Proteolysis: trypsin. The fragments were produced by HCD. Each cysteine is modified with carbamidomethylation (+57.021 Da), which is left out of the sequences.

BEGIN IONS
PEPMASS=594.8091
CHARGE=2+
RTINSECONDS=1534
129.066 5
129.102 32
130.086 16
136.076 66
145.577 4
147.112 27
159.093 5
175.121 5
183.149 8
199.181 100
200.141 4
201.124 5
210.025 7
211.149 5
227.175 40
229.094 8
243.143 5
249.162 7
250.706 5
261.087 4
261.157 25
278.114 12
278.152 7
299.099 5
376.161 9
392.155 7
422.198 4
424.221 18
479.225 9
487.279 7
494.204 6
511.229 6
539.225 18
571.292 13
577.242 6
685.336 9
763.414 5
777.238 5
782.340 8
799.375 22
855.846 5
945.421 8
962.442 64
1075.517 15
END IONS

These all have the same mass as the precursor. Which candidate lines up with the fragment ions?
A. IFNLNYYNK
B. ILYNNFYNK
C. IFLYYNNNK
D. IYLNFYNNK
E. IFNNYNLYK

Best fit: B
Matching b and y ions: 4 for A, 9 for B, 3 for C, 5 for D and 3 for E.

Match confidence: 99%
Peak annotations: y1 = 147.112; y2 = 261.157; y3 = 424.221; y4 = 571.292; y5 = 685.336; y6 = 799.375; y7 = 962.442; y8 = 1075.517; b2 = 227.175; y1-18 = 129.102; y1-17 = 130.086; y6-17 = 782.340; y7-17 = 945.421; a2 = 199.181; int(NN) = 229.094; int(YN) = 278.114; int(NNF) = 376.161; int(YNN) = 392.155; int(YNNF) = 539.225; imm Y = 136.076